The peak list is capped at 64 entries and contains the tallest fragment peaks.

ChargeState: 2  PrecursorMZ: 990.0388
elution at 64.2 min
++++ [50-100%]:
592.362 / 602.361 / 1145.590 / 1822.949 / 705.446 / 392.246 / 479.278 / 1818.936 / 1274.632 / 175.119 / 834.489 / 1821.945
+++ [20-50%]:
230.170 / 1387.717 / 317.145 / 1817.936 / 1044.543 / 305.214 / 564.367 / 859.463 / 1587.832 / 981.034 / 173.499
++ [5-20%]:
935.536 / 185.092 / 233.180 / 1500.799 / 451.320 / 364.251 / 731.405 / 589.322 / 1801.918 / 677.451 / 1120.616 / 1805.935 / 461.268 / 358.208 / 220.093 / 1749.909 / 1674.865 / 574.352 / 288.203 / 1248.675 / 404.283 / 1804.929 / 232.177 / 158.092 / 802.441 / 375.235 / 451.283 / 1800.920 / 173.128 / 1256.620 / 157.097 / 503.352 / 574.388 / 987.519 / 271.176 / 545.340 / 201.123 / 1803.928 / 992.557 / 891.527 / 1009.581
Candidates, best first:
  [+304.2071]-SSLIETGQGAEGGLSLR (near certain, 99%)
Molecular formula: C77[13C]7H144N22[15N]2O30
Monoisotopic mass: 1978.0656 Da
Mass error: -1.3 ppm
Explained intensity: 67%
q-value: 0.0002
Protein's organism: Rattus norvegicus
Neutral mass: 1978.063 Da
Order not shown by the fragments: G13-L14
Ion assignments: y1-17 at 158.092 | internal SL-28 at 173.128 | y1 at 175.119 | internal SL at 201.123 | y2-17 at 271.176 | y2 at 288.203 | cleaved tag at 305.214 | y3-17 at 358.208 | a1 at 364.251 | y3 at 375.235 | b1 at 392.246 | a2 at 451.283 | b2-18 at 461.268 | b2 at 479.278 | y5 at 545.340 | a3 at 564.367 | b3-18 at 574.352 | b3 at 592.362 | y6 at 602.361 | a4 at 677.451 | b4 at 705.446 | y7 at 731.405 | y8 at 802.441 | b5 at 834.489 | y9 at 859.463 | b6 at 935.536 | prec-18^2 at 981.034 | y10 at 987.519 | b7 at 992.557 | y11 at 1044.543 | b8 at 1120.616 | y12 at 1145.590 | b10 at 1248.675 | y13-18 at 1256.620 | y13 at 1274.632 | y14 at 1387.717 | y15 at 1500.799 | y16 at 1587.832

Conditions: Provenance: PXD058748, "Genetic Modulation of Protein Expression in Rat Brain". The sample analysed here came from Rattus norvegicus. The sample: material: whole brain. The protease used was trypsin. Mass spectrometer Orbitrap Fusion, fragmentation HCD.